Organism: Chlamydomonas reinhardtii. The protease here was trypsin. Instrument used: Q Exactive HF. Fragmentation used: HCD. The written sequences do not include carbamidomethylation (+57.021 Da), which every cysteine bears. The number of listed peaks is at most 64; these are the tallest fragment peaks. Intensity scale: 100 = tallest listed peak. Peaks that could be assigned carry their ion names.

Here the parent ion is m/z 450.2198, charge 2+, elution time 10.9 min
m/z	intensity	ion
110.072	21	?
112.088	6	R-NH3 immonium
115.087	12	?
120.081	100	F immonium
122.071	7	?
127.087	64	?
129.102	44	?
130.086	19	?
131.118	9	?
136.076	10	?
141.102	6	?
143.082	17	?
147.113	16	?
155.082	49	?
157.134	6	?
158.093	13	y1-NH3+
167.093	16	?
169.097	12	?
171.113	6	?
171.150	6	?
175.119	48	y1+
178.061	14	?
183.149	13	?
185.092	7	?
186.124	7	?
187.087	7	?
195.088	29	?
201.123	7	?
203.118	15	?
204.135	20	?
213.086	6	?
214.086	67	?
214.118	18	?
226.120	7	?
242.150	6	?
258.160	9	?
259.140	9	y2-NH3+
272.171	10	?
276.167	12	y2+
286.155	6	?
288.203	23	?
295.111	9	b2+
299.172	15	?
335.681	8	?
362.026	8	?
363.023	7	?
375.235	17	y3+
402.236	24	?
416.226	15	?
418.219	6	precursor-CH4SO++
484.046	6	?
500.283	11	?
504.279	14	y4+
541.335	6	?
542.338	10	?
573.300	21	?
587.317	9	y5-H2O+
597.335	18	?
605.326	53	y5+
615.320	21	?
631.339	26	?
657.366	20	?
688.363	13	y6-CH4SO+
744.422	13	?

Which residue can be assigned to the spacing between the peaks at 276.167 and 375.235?
The gap amounts to 99.068; the matching residue is valine (V) at residue mass 99.068.

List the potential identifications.
FM[+15.9949]TEVTR
Confidence in the match: very high

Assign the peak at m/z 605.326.
m/z 605.326 corresponds to y5+, i.e. the last 5 residues (TEVTR), charge 1+.

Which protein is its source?
Dynein alpha chain, flagellar outer arm (ODA11, Q39610), residues 4381 to 4387; it is shared, with other genes numbering 1.

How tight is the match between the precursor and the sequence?
+3.5 ppm, based on a calculated m/z of 450.2182.